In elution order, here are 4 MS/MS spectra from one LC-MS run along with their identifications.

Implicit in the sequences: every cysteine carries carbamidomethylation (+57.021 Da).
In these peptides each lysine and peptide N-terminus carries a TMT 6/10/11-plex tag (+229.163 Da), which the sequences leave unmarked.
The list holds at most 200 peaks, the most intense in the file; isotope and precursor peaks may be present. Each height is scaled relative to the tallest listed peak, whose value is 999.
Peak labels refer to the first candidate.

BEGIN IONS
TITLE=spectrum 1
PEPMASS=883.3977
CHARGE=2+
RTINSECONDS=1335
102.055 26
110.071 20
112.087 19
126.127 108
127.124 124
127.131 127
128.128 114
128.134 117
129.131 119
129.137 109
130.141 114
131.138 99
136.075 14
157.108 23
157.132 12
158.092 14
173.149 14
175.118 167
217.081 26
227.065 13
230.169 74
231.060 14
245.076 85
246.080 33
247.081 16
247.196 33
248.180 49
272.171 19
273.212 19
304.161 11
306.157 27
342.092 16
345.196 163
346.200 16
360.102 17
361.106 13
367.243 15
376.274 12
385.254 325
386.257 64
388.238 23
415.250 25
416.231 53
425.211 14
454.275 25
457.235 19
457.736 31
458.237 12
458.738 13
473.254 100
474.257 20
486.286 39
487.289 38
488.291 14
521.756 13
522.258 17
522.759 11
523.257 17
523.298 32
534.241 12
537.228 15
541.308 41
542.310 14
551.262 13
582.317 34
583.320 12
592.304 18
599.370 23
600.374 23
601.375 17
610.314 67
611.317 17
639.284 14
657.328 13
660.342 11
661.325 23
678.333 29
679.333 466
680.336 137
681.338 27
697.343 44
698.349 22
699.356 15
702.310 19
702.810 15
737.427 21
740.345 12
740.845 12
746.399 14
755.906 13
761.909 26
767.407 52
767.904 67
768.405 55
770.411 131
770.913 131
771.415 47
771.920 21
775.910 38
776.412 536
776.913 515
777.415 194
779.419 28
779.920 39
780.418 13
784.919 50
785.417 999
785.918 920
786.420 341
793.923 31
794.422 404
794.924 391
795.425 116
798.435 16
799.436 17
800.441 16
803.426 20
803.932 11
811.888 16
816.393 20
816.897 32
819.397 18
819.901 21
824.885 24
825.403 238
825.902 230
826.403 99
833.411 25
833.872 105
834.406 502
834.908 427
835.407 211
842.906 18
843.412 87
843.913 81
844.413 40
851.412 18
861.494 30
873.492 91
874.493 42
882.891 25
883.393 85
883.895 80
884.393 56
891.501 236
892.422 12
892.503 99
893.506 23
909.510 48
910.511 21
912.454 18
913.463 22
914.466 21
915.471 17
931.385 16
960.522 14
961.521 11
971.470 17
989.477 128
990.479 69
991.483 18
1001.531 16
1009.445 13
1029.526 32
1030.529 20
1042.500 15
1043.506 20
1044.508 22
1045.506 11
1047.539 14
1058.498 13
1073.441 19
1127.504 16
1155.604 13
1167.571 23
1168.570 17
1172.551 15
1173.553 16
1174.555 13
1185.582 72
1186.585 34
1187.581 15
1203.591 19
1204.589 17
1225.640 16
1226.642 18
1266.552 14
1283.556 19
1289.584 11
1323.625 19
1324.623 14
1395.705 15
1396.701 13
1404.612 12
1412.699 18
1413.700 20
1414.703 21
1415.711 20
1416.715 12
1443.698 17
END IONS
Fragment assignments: 175.118 y1, 385.254 y3, 639.284 y5, 892.422 y8, 989.477 y9, 345.196 b1, 416.231 b2, 473.254 b3, 610.314 b4, 931.385 b7, 1127.504 b9, 157.108 y1-18, 158.092 y1-17, 367.243 y3-18, 454.275 y4-98, 534.241 y4-18, 541.308 y5-98, 737.427 y7-98, 891.501 y9-98, 971.470 y9-18, 1058.498 y10-98, 1323.625 y13-98, 592.304 b4-18, 679.333 b5-98, 833.411 b7-98, 1029.526 b9-98, 1283.556 b11-98, 388.238 a2, 582.317 a4, 834.406 precursor-98^2+, 883.393 precursor^2+, 110.071 imm(H), 112.087 imm(R-17), 230.169 whole tag, 126.127 tag reporter, 127.124 tag reporter, 127.131 tag reporter, 128.128 tag reporter, 128.134 tag reporter, 129.131 tag reporter, 129.137 tag reporter, 130.141 tag reporter, 131.138 tag reporter, 346.200 b1 iso1, 386.257 y3 iso1, 474.257 b3 iso1, 542.310 y5-98 iso1, 583.320 a4 iso1, 611.317 b4 iso1, 680.336 b5-98 iso1, 681.338 b5-98 iso2, 834.908 precursor-98^2+ iso1, 835.407 precursor-98^2+ iso2, 883.895 precursor^2+ iso1, 884.393 precursor^2+ iso2, 892.503 y9-98 iso1, 893.506 y9-98 iso2, 990.479 y9 iso1, 991.483 y9 iso2, 1030.529 b9-98 iso1, 1324.623 y13-98 iso1
Match: DAGHS[Phospho]PGPVSS[Phospho]PLR
Assignment confidence: 95%
Modifications: phosphorylation on S5 and phosphorylation on S11

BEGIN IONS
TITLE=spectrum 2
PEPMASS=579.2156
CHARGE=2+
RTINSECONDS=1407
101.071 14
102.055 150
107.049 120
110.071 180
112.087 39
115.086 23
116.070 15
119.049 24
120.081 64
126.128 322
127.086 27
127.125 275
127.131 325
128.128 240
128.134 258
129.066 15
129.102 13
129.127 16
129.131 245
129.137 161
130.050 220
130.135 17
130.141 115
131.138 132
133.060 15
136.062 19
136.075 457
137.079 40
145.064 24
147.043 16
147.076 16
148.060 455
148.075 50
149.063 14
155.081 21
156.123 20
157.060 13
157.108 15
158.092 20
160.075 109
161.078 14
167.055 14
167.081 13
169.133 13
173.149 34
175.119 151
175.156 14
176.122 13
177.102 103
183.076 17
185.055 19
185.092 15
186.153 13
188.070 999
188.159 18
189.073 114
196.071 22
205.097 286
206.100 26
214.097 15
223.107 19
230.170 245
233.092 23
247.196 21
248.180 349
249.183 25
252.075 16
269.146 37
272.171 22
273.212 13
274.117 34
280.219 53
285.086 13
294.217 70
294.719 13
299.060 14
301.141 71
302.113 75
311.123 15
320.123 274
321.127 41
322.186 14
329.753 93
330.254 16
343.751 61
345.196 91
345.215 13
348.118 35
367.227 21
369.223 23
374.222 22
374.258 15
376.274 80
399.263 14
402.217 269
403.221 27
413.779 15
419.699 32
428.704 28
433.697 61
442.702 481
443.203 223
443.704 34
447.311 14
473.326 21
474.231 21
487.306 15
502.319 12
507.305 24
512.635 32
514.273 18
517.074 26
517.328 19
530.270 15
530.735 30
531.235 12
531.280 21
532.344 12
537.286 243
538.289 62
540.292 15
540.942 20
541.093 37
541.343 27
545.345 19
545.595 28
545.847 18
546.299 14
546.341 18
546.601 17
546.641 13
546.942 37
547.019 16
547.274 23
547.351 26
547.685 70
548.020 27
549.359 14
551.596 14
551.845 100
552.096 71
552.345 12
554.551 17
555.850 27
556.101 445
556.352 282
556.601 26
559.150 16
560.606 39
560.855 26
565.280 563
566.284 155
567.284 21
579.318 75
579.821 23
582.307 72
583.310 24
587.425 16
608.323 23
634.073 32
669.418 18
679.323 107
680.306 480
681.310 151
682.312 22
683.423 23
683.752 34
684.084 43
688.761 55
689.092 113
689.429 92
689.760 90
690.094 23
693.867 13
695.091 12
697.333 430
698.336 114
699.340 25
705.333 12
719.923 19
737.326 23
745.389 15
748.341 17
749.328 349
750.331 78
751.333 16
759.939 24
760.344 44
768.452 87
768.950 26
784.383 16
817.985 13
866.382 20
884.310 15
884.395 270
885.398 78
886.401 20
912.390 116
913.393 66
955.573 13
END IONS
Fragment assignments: 148.060 y1, 311.123 y2, 345.196 b1, 402.217 b2, 565.280 b3, 680.306 b4, 130.050 y1-18, 547.274 b3-18, 749.328 b5-98, 912.390 b6-98, 374.222 a2, 537.286 a3, 102.055 imm(E), 136.075 imm(Y), 230.170 whole tag, 126.128 tag reporter, 127.125 tag reporter, 127.131 tag reporter, 128.128 tag reporter, 128.134 tag reporter, 129.127 tag reporter, 129.131 tag reporter, 129.137 tag reporter, 130.135 tag reporter, 130.141 tag reporter, 131.138 tag reporter, 137.079 imm(Y) iso1, 149.063 y1 iso1, 403.221 b2 iso1, 538.289 a3 iso1, 566.284 b3 iso1, 567.284 b3 iso2, 681.310 b4 iso1, 682.312 b4 iso2, 750.331 b5-98 iso1, 751.333 b5-98 iso2, 913.393 b6-98 iso1
Match: DGYDS[Phospho]YE
Assignment confidence: 98%
Modifications: phosphorylation on S5

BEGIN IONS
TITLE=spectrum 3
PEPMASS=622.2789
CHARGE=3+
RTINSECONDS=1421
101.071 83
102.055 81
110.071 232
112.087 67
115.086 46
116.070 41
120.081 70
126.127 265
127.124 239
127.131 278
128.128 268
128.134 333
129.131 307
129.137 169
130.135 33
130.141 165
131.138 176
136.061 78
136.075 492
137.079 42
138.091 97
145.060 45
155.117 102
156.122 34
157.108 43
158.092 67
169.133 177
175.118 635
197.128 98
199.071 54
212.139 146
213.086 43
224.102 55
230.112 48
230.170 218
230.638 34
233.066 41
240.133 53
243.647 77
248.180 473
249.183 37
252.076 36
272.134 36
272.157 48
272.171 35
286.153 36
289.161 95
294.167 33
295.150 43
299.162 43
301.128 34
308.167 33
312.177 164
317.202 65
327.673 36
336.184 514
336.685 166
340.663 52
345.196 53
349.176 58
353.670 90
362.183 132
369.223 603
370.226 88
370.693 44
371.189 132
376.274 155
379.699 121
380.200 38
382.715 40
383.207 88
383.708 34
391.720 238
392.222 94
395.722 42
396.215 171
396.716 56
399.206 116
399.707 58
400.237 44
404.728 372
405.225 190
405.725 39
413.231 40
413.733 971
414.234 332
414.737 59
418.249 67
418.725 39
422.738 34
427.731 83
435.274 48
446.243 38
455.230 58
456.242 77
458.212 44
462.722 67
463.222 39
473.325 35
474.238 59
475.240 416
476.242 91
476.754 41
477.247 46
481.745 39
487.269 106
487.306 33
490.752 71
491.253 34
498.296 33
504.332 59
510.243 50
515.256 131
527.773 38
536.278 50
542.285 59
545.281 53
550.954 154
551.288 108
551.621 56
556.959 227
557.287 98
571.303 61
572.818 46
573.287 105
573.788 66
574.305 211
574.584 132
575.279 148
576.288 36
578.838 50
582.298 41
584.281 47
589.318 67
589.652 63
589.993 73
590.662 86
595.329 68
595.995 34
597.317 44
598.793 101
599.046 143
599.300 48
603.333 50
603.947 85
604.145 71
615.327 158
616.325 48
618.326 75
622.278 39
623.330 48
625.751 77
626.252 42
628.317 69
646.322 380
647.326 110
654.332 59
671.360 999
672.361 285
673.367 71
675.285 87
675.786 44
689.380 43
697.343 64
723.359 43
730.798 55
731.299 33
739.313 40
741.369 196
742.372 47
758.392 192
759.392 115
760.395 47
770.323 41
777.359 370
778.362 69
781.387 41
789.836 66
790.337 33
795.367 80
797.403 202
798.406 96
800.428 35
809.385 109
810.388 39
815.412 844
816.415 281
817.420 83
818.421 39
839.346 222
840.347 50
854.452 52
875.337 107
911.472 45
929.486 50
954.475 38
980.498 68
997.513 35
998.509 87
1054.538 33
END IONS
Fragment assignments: 175.118 y1, 312.177 y2, 475.240 y3, 574.305 y4, 671.360 y5, 336.184 y5^2+, 758.392 y6, 379.699 y6^2+, 815.412 y7, 317.202 b1, 418.249 b2, 770.323 b5, 157.108 y1-18, 158.092 y1-17, 294.167 y2-18, 295.150 y2-17, 458.212 y3-17, 654.332 y5-17, 327.673 y5-17^2+, 741.369 y6-17, 370.693 y6-18^2+, 371.189 y6-17^2+, 797.403 y7-18, 399.206 y7-18^2+, 911.472 y8-17, 456.242 y8-17^2+, 997.513 y9-98, 1054.538 y10-98, 527.773 y10-98^2+, 400.237 b2-18, 487.269 b3-98, 615.327 b4-98, 839.346 b6-98, 622.278 precursor^3+, 145.060 internal-GS, 169.133 internal-PV-28, 197.128 internal-PV, 301.128 internal-YH, 101.071 imm(Q), 110.071 imm(H), 112.087 imm(R-17), 136.075 imm(Y), 230.170 whole tag, 126.127 tag reporter, 127.124 tag reporter, 127.131 tag reporter, 128.128 tag reporter, 128.134 tag reporter, 129.131 tag reporter, 129.137 tag reporter, 130.135 tag reporter, 130.141 tag reporter, 131.138 tag reporter, 137.079 imm(Y) iso1, 336.685 y5^2+ iso1, 380.200 y6^2+ iso1, 399.707 y7-18^2+ iso1, 476.242 y3 iso1, 477.247 y3 iso2, 616.325 b4-98 iso1, 672.361 y5 iso1, 673.367 y5 iso2, 742.372 y6-17 iso1, 759.392 y6 iso1, 760.395 y6 iso2, 798.406 y7-18 iso1, 816.415 y7 iso1, 817.420 y7 iso2, 818.421 y7 iso3, 840.347 b6-98 iso1
Match: STS[Phospho]QGS[Phospho]IGSPVYHR
Assignment confidence: 95%
Modifications: phosphorylation on S3 and phosphorylation on S6

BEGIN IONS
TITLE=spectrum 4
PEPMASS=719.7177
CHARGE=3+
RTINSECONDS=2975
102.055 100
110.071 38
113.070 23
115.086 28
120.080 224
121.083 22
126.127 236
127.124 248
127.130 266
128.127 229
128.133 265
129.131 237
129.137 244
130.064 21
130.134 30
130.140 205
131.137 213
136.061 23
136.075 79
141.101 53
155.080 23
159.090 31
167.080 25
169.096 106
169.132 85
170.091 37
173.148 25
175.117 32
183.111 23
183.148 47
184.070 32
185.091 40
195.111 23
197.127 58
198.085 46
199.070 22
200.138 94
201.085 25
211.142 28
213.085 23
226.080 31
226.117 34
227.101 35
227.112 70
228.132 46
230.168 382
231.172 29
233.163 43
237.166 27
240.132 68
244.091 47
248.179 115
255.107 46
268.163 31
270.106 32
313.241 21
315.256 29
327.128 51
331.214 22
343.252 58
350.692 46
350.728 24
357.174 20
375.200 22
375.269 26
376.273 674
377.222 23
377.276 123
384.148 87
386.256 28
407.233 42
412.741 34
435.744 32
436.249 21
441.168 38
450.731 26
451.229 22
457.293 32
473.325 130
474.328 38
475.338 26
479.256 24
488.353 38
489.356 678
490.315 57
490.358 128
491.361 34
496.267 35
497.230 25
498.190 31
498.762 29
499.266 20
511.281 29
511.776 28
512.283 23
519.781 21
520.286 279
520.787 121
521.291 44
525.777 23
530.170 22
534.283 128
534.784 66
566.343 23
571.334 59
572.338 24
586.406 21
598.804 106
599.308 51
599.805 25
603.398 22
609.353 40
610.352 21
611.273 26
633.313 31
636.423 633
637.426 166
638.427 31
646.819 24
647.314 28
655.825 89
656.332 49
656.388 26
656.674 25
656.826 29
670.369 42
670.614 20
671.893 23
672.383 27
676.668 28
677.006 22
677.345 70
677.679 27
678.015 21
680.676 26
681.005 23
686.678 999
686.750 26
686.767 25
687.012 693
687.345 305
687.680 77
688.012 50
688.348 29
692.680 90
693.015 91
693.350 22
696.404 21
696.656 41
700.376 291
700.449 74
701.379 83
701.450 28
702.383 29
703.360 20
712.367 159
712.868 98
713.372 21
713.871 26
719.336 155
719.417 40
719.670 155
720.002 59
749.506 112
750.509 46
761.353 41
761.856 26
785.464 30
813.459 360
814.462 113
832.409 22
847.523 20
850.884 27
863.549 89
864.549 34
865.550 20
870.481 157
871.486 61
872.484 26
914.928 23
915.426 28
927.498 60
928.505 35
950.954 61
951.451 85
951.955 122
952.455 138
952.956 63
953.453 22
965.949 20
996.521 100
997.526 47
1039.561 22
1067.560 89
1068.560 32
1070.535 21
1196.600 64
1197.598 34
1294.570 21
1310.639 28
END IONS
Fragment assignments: 376.273 y1, 489.356 y2, 636.423 y3, 749.506 y4, 863.549 y5, 343.252 b1, 457.293 b2, 571.334 b3, 700.376 b4, 813.459 b5, 870.481 b6, 927.498 b7, 1294.570 b10, 996.521 b8-98, 1067.560 b9-98, 1196.600 b10-98, 1310.639 b11-98, 315.256 a1, 672.383 a4, 785.464 a5, 228.132 internal-LGG, 357.174 internal-NEL, 375.200 internal-NLF, 102.055 imm(E), 120.080 imm(F), 230.168 whole tag, 126.127 tag reporter, 127.124 tag reporter, 127.130 tag reporter, 128.127 tag reporter, 128.133 tag reporter, 129.131 tag reporter, 129.137 tag reporter, 130.134 tag reporter, 130.140 tag reporter, 131.137 tag reporter, 121.083 imm(F) iso1, 231.172 whole tag iso1, 377.276 y1 iso1, 490.358 y2 iso1, 491.361 y2 iso2, 572.338 b3 iso1, 637.426 y3 iso1, 638.427 y3 iso2, 701.379 b4 iso1, 702.383 b4 iso2, 750.509 y4 iso1, 814.462 b5 iso1, 864.549 y5 iso1, 865.550 y5 iso2, 871.486 b6 iso1, 872.484 b6 iso2, 928.505 b7 iso1, 997.526 b8-98 iso1, 1068.560 b9-98 iso1, 1197.598 b10-98 iso1
Match: LNNELGGS[Phospho]AENLFLK
Assignment confidence: 99%
Modifications: phosphorylation on S8

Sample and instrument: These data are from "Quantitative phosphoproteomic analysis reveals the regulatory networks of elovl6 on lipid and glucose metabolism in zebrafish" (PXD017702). The biological source of the sample is Danio rerio. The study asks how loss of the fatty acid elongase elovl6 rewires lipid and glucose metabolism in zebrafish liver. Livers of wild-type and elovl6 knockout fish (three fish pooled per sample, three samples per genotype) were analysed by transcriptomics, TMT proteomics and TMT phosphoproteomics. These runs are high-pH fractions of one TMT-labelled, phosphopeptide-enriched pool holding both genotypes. The sample: material: liver; extract: IMAC phosphopeptide enrichment; tmt mix: wild type and elovl6 knockout livers. Protease used: trypsin. Mass spectrometer: Q Exactive Plus. Fragmentation method: HCD.